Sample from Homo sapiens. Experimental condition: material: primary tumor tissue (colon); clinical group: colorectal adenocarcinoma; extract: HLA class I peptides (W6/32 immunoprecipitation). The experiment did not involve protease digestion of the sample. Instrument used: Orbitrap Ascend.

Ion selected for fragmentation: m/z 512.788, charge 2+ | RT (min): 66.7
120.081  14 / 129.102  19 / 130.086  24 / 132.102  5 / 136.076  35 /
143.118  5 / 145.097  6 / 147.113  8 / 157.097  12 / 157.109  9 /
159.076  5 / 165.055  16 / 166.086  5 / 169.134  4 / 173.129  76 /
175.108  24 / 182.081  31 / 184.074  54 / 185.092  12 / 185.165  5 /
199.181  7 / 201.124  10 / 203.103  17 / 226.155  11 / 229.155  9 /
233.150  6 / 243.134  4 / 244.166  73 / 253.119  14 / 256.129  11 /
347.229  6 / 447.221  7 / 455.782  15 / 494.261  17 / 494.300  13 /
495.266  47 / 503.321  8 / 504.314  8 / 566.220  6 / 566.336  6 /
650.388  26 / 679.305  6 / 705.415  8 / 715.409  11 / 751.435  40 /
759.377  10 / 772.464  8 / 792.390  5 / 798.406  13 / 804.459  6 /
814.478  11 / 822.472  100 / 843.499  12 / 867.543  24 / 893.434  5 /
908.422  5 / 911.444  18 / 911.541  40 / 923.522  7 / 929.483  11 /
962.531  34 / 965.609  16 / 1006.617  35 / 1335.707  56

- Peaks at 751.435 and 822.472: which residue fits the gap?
  Subtraction gives 71.037, which matches the residue mass of alanine (A) (71.037).

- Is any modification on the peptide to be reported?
  No reportable modification.

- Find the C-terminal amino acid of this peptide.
  Lysine (K).

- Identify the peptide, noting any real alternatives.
  1. TTATGVFSLK, probability 99%

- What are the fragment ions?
  147.113 is y1 | 347.229 is y3 | 494.300 is y4 | 650.388 is y6 | 751.435 is y7 | 822.472 is y8 | 923.522 is y9 | 203.103 is b2 | 129.102 is y1-H2O | 130.086 is y1-NH3 | 804.459 is y8-H2O | 185.092 is b2-H2O | 256.129 is b3-H2O | 175.108 is a2 | 120.081 is immonium F

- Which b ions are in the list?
  b2.

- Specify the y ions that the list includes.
  y1, y3, y4, y6, y7, y8 and y9.